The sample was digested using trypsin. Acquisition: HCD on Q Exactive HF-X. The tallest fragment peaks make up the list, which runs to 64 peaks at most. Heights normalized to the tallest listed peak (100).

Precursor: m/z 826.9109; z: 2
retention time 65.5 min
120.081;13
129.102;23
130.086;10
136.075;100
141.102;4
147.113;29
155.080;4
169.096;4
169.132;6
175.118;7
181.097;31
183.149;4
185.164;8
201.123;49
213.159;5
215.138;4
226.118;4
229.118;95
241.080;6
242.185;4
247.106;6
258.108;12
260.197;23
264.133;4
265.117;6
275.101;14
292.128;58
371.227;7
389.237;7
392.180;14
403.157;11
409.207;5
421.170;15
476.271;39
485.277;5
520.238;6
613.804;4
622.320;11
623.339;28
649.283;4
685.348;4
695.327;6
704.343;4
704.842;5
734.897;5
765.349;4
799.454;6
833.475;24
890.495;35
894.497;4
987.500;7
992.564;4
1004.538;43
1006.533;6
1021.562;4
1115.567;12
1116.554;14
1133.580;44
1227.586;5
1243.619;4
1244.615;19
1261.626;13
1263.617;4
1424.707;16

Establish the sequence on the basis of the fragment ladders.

The precursor's neutral mass is 1651.807 Da, given m/z 826.9109 and charge 2+.

The y ions, taken from the C-terminus, build up from water plus a proton (19.018):
y1 147.113: +128.095 = K
y2 260.197: +113.084 = L/I
y3 389.237: +129.040 = E
y4 476.271: +87.034 = S
y5 623.339: +147.068 = F
y7 833.475: +210.136 = a gap, perhaps L/I + P
y8 890.495: +57.020 = G
y9 1004.538: +114.043 = N
y10 1133.580: +129.042 = E
y12 1424.707: +291.127 = a gap, perhaps Q + Y
Delta mass, final y ion to intact peptide (MH+): 228.11 = a gap, perhaps D + L/I, or E + V, or M + P

b series | from N-terminus | start H+ (1.007):
b2 229.118: +228.111 = a gap, perhaps D + L/I, or E + V, or M + P
b3 392.180: +163.062 = Y
b4 520.238: +128.058 = Q
b5 649.283: +129.045 = E

Putting the steps together: (228.111 Da)YQENG(210.136 Da)FSELK. This is not a full sequence. I and L are not distinguished.

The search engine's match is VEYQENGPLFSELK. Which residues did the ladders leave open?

228.111: VE, 228.111 by calculation
210.136: PL, 210.137 by calculation
Peptide mass: 1651.809 Da (calculated).

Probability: 99%
Ion assignments: Imm-F at 120.081; y1-H2O at 129.102; y1-NH3 at 130.086; Imm-Y at 136.075; y1 at 147.113; GP internal at 155.080; a2 at 201.123; b2 at 229.118; y2-H2O at 242.185; QE internal at 258.108; y2 at 260.197; YQ-CO internal at 264.133; YQ internal at 292.128; y3-H2O at 371.227; y3 at 389.237; b3 at 392.180; EYQ-H2O internal at 403.157; EYQ internal at 421.170; y4 at 476.271; b4 at 520.238; y11-H2O^2 at 622.320; y5 at 623.339; b5 at 649.283; y12-NH3^2 at 704.343; y12-NH3^2 M+1 at 704.842; y7 at 833.475; y8 at 890.495; y9 at 1004.538; y10-H2O at 1115.567; y10-NH3 at 1116.554; y10 at 1133.580; y11-H2O at 1243.619; y11-NH3 at 1244.615; y12 at 1424.707